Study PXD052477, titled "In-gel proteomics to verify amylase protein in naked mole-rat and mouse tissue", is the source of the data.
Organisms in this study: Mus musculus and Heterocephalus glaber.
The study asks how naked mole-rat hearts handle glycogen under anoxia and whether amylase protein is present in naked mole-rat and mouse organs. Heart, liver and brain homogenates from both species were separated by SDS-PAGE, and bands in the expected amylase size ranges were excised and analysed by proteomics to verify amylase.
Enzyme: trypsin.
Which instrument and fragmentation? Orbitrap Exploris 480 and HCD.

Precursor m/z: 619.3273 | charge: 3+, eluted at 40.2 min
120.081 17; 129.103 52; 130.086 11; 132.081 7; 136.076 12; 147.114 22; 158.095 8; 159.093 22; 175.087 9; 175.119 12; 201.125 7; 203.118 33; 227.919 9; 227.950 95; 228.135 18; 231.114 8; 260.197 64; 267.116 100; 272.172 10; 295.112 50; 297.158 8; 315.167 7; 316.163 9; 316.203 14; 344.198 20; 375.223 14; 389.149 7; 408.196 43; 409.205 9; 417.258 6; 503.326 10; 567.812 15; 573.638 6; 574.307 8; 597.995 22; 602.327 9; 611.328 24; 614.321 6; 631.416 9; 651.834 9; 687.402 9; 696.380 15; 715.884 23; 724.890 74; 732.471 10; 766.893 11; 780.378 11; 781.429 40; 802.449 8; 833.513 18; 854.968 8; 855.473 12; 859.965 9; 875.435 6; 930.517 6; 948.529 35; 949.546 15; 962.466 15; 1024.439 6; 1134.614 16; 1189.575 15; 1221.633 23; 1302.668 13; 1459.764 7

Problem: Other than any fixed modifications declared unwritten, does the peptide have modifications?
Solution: Yes - oxidation on M1.

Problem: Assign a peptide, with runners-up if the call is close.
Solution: M(+15.99)FIGGLSWDTTKKDLK (prob. 0.99)

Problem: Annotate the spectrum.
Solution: imm. F 120.081; y1-H2O 129.103; y1-NH3 130.086; y1 147.114; imm. W 159.093; int. LS 201.125; int. IGG 228.135; b2-CH4SO 231.114; y2 260.197; a2 267.116; b2 295.112; int. GGLS 315.167; b3-CH4SO 344.198; y3 375.223; int. SWD 389.149; b3 408.196; y7²⁺ 417.258; y9²⁺ 567.812; parent-CH4SO³⁺ 597.995; y10-H2O²⁺ 602.327; y10²⁺ 611.328; y5 631.416; y12²⁺ 696.380; y13-H2O²⁺ 715.884; y13²⁺ 724.890; y6 732.471; y14²⁺ 781.429; y7 833.513; y15²⁺ 854.968; y15²⁺ M+1 855.473; y8-H2O 930.517; y8 948.529; y9 1134.614

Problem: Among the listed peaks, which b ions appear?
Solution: b2 and b3.